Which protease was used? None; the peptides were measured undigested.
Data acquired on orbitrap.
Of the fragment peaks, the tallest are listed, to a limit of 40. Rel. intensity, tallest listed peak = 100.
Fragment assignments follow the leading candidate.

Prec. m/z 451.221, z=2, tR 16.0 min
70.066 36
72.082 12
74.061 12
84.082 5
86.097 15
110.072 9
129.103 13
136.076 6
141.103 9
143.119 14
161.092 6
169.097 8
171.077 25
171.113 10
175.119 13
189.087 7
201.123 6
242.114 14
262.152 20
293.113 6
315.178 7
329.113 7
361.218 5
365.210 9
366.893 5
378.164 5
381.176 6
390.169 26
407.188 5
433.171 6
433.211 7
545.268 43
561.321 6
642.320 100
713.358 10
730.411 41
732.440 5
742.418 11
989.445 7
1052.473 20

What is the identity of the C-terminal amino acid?
R, arginine.

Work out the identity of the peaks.
y1+	175.12
y2+	262.15
y5+	545.27
y6+	642.32
y7+	713.36
b2+	189.09
b2-H2O+	171.08
b3-H2O+	242.11
a2+	161.09
internal AP-CO	141.10
internal AP	169.10
internal PPAD	381.18
imm P	70.07
imm T	74.06

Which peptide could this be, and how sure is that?
STAPPADSR
Conf.: very high

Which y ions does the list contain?
y1, y2, y5, y6 and y7.

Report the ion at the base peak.
m/z 642.320 is labelled y6+, which refers to the last 6 residues (PPADSR), charge 1+.

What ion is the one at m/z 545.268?
The peak at m/z 545.268 is assigned to y5+, which represents the last 5 residues (PADSR), charge 1+.